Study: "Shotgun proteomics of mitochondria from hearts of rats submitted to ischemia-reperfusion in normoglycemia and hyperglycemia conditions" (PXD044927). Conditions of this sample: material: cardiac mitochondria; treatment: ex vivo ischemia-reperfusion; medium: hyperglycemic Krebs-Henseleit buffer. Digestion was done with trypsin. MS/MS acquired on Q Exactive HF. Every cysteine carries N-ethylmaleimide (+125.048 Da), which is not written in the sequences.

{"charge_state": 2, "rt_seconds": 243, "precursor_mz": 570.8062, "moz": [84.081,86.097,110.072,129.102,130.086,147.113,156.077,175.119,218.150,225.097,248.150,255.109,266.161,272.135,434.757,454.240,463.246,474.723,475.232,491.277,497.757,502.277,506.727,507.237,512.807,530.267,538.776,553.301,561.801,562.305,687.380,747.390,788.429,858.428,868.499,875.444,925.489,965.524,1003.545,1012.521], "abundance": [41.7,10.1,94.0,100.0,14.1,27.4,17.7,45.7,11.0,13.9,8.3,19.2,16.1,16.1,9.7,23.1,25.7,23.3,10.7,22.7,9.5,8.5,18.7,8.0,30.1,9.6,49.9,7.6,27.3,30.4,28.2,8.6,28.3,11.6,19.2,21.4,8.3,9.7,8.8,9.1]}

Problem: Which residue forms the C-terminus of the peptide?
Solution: Arginine, symbol R.

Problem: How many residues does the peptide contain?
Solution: Its length is 11 residues.

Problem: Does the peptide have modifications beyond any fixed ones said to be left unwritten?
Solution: Negative.

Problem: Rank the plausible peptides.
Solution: KSHTGEAIAAR
How sure: probable
Next best: HKQSLEEAAK - outside chance

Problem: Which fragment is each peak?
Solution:
84.081: immonium K-17
86.097: immonium L/I
110.072: immonium H
175.119: y1
454.240: b4
463.246: y9^2
497.757: y10-18^2
561.801: p-18^2
562.305: p-17^2
687.380: y7
788.429: y8
925.489: y9
1012.521: y10

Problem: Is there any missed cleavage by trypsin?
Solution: The chain stayed uncut after K1, which makes 1.

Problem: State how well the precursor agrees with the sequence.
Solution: Calculated m/z: 570.8096; error: -6.0 ppm.

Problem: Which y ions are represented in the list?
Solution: y1, y7, y8, y9 and y10.

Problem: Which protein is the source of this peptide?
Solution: Bcl2-like 13 (Bcl2l13, A0A8I6ABQ2), residues 386 to 396.